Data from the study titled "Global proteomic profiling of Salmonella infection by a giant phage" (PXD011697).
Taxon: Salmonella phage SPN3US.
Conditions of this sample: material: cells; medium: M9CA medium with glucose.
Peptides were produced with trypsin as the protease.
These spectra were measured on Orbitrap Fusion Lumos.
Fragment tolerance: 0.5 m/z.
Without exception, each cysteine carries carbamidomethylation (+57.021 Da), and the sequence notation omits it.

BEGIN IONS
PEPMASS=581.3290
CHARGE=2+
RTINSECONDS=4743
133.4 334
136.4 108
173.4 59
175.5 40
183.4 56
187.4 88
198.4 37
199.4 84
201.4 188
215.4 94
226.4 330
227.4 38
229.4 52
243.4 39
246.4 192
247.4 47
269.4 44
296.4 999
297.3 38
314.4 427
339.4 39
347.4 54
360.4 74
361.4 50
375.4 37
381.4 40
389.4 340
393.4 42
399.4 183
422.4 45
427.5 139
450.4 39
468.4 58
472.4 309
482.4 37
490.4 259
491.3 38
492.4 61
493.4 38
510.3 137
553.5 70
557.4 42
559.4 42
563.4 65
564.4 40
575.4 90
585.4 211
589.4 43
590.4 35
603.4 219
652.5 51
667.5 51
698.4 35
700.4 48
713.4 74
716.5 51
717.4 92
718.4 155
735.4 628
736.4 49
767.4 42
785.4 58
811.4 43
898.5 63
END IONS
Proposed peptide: LSIIPQYTLN [99%]
PTMs: none
Elemental formula: C54H88N12O16
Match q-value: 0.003
Precursor neutral mass: 1160.643 Da
What each peak is: 133.4 -> y1 +N, 246.4 -> y2 +L, 347.4 -> y3 +T, 510.3 -> y4 +Y, 735.4 -> y6 +PQ, 201.4 -> b2 +LS, 314.4 -> b3 +I, 427.5 -> b4 +I, 652.5 -> b6 +PQ, 229.4 -> y2-NH3, 492.4 -> y4-H2O, 717.4 -> y6-H2O, 718.4 -> y6-NH3, 183.4 -> b2-H2O, 296.4 -> b3-H2O, 173.4 -> a2, 399.4 -> a4, 136.4 -> Y immonium, 736.4 -> y6 13C